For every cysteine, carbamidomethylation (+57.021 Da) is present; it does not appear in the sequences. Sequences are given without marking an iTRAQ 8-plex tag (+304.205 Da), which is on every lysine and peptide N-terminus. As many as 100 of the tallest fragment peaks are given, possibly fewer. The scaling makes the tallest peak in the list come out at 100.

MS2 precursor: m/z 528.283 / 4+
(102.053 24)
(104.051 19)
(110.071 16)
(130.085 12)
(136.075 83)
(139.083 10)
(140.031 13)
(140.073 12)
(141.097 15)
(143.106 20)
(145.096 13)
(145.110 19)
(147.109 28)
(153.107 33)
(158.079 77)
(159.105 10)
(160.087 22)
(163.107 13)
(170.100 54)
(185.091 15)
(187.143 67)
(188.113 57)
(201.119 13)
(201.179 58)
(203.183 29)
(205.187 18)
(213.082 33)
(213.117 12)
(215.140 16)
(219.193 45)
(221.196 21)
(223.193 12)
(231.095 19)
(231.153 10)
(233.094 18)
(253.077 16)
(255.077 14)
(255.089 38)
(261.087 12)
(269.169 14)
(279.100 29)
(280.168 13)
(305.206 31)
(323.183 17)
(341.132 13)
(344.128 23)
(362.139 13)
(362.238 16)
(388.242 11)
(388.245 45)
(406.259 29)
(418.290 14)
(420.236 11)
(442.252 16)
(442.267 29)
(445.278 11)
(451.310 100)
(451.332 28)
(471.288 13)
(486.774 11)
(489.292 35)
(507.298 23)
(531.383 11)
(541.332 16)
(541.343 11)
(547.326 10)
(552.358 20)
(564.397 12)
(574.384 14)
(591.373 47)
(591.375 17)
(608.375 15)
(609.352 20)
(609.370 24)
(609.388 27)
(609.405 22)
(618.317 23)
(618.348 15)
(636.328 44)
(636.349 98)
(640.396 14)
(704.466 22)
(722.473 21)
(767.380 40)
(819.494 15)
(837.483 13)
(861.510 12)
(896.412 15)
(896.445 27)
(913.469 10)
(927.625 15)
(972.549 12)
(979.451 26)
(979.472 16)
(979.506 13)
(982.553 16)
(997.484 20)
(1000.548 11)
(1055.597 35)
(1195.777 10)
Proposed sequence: TTEMETIYDLGTK
P(correct): 0.99
Also possible: none
Intensity explained: 29% | Bond coverage: 12 of 12 | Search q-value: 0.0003 | Source protein: RuvB-like 2 (Ruvbl2, Q9WTM5) | Location: 165-177 | Species: Mus musculus | Order not shown by the fragments: none
Fragment annotation:
m/z 451.310: y1+
m/z 552.358: y2+
m/z 609.388: y3+
m/z 722.473: y4+
m/z 837.483: y5+
m/z 1000.548: y6+
m/z 406.259: b1+
m/z 507.298: b2+
m/z 636.349: b3+
m/z 767.380: b4+
m/z 896.445: b5+
m/z 997.484: b6+
m/z 591.375: y3-H2O+
m/z 704.466: y4-H2O+
m/z 819.494: y5-H2O+
m/z 982.553: y6-H2O+
m/z 489.292: b2-H2O+
m/z 618.348: b3-H2O+
m/z 979.472: b6-H2O+
m/z 102.053: imm E
m/z 104.051: imm M
m/z 136.075: imm Y

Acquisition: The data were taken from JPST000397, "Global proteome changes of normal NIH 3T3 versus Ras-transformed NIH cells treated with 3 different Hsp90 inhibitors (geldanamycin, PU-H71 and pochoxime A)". The analysed material came from Mus musculus. Experimental condition: material: cultured fibroblast cells; time: 24 h treatment; medium: DMEM with 10% fetal bovine serum; mixed in run: normal NIH-3T3 and Ras-transformed NIH-3T3 cells treated with vehicle (DMSO), geldanamycin, PU-H71 or pochoxime A. Peptides were produced with trypsin as the protease. Instrument used: TripleTOF 5600.